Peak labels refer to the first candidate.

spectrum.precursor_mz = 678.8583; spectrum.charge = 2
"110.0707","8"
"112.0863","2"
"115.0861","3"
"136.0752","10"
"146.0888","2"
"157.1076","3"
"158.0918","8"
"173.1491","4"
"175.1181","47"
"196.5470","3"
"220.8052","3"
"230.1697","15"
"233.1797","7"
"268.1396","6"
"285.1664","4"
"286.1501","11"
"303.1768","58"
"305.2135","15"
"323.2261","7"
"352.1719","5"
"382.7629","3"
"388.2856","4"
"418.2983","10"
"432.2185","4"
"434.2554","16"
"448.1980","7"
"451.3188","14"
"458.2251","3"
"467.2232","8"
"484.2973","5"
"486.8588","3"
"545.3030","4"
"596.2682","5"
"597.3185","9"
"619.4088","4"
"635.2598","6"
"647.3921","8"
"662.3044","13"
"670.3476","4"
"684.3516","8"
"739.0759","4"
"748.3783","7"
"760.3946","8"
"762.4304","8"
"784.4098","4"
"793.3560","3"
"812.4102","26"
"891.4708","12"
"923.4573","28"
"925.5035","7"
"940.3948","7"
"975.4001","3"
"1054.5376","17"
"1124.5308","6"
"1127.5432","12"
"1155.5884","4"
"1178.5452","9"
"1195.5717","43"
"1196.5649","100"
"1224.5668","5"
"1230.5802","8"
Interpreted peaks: 175.12 = y1, 303.18 = y2, 432.22 = y3, 545.30 = y4, 760.39 = y6, 923.46 = y7, 434.26 = b1, 597.32 = b2, 684.35 = b3, 812.41 = b4, 1054.54 = b6, 157.11 = y1-H2O, 158.09 = y1-NH3, 285.17 = y2-H2O, 286.15 = y2-NH3, 784.41 = a4, 670.35 = p-NH3(2+), 458.23 = int SQLE, 112.09 = imm R-NH3, 136.08 = imm Y, 305.21 = whole tag
Peptide: (tmtpro)-EYSQLEQR [very high, 99%]
Modifications: a TMTpro tag on the N-terminus | Molecular formula: C52[13C]7H94N14[15N]2O20 | Monoisotopic mass: 1355.7006 Da | Mass error: +1.1 ppm | Intensity explained: 43% | Cleavages seen: 7 of 7 | From protein: Unconventional myosin-Vb (Myo5b, P21271) | Residues: 1075-1082 | Protein's organism: Mus musculus | Observed mass: 1355.702 Da

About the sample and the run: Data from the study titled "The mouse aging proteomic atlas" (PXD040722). The sample is from Mus musculus. Experimental condition: strain: C57BL/6J; genotype: wild type; mixed in run: ages 6, 15, 24 and 30 months. The digesting enzyme was trypsin. Instrument for these spectra: Orbitrap Fusion Lumos.